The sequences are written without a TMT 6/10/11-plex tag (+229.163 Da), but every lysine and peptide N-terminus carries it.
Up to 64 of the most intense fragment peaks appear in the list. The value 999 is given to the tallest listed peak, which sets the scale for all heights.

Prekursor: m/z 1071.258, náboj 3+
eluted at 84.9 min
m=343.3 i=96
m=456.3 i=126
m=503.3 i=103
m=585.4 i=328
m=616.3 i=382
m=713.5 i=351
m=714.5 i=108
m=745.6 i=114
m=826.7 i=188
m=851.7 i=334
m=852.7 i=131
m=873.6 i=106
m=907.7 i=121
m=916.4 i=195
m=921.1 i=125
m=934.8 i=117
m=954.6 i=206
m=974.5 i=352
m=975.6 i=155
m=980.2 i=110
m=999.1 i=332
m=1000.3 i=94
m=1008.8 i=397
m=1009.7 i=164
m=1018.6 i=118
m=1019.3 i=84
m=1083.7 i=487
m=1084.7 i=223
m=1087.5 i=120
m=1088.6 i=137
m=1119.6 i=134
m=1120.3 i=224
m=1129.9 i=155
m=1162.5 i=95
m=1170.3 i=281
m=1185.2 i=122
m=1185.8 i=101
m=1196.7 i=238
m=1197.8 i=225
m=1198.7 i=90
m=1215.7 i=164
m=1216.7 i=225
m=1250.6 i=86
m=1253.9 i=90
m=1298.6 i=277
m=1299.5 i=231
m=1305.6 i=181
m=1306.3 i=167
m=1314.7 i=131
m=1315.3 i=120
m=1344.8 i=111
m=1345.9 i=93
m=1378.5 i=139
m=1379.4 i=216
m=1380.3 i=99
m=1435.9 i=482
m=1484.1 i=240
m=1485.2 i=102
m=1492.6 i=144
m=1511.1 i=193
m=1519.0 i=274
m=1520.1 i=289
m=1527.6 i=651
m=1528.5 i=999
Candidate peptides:
1. LLEQLQEIGQEKEQLTQELQEAR	0.99
Formula: C133[13C]8H237N35[15N]2O47
Calculated mass: 3210.7502 Da
Share of listed intensity explained: 49%
Bond coverage: 17 of 22
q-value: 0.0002
Protein match: GRIP1-associated protein 1 (GRIPAP1, Q4V328)
Species: Homo sapiens
Measured neutral mass: 3210.752 Da
Order taken from the database: L5-Q6, Q10-E11, Q17-E18, Q20-E21, A22-R23
Fragment annotation:
- 1083.7: b7
- 1008.8: y15 2+
- 616.3: y5
- 974.5: y8
- 713.5: b4
- 851.7: y12 2+
- 999.1: b13 2+
- 585.4: b3
- 1170.3: b16 2+
- 1298.6: b18 2+
- 1484.1: b21 2+
- 1196.7: b8
- 1197.8: b8 isotope
- 1084.7: b7 isotope
- 954.6: b6
- 1215.7: y10
- 975.6: y8 isotope
- 1129.9: y17 2+
- 1119.6: b15 2+
- 456.3: b2
- 1087.5: y9
- 934.8: b12 2+
- 1344.8: y11
- 980.2: y14 2+
- 714.5: b4 isotope
- 873.6: y7
- 503.3: y4
- 343.3: b1
- 1345.9: y11 isotope
- 1253.9: b9

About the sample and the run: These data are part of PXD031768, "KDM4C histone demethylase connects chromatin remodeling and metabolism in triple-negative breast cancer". Sample from Homo sapiens. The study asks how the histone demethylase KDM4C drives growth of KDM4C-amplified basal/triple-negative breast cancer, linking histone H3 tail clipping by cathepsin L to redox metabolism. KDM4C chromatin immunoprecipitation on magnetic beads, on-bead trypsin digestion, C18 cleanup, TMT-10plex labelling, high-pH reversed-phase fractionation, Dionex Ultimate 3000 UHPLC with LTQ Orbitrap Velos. Conditions of this sample: extract: KDM4C chromatin immunoprecipitation (RIME). The protein sample was treated with trypsin for digestion. Precursors were fragmented using CID; instrument: LTQ Orbitrap Velos. MS2 resolution: low (0.5 m/z tolerance).